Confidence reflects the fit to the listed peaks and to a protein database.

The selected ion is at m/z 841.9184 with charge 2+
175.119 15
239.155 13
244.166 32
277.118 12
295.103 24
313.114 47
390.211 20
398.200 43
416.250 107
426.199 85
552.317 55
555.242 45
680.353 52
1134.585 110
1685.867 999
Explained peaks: 416.25 -> y4; 313.11 -> b3 +(pyro)-QSN; 426.20 -> b4 +L; 555.24 -> b5 +E; 295.10 -> b3-H2O
Proposed sequence: (pyro)-QSNLEFLTSTYPTAK (probable)
Calculated mass: 1681.8199 Da; Error: +1.4 ppm; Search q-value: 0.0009; Neutral mass: 1681.822 Da; Residues whose order the peaks leave open: Q1-N3, F6-Y11, P12-K15

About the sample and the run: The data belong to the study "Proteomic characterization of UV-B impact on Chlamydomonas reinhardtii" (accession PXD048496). The sample was prepared from Chlamydomonas reinhardtii. Conditions of this sample: material: cells, membrane-enriched pellet; treatment: UV-B; time: 16 h; medium: High Salt Medium. Digest: trypsin. For these measurements the instrument was Q Exactive HF.